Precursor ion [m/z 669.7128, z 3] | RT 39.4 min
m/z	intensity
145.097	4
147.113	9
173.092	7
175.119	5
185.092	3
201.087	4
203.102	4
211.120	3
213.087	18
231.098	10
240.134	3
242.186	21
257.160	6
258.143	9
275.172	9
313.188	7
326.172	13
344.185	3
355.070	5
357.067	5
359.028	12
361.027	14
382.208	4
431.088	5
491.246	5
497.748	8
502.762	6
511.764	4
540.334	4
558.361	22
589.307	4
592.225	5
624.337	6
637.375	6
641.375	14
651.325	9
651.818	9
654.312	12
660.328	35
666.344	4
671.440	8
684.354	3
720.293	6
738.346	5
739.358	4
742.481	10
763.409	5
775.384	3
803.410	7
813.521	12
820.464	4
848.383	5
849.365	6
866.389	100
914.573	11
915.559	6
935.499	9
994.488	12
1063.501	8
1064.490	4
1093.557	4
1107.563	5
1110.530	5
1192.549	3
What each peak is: 147.113 [y1] | 558.361 [y5] | 671.440 [y6] | 742.481 [y7] | 813.521 [y8] | 914.573 [y9] | 173.092 [b2] | 624.337 [b6] | 820.464 [b8] | 935.499 [b9] | 511.764 [b10(2+)] | 1093.557 [b11] | 502.762 [b10-H2O(2+)] | 589.307 [b12-NH3(2+)] | 660.328 [b14-NH3(2+)] | 145.097 [a2] | 313.188 [int. PSK]
Sequence: ATPRPTPVN[Deamidated]SATAALPSKVK
Assignment confidence: 98%
Mods: deamidation on N9 | Share of listed intensity explained: 28% | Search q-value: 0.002 | Source protein: Treacle protein (Tcof1, O08784) | Organism: Mus musculus | Neutral mass: 2006.117 Da

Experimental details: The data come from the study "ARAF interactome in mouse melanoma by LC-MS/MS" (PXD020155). This sample is of Mus musculus origin. Recorded for this sample: strain: NRAS-mutated mouse melanoma cells; material: cultured melanoma cells; medium: HAM F-12 with 10% fetal bovine serum; extract: anti-ARAF immunoprecipitation, on-bead tryptic digest. The protease here was trypsin. Which instrument and fragmentation? Q Exactive HF-X and HCD.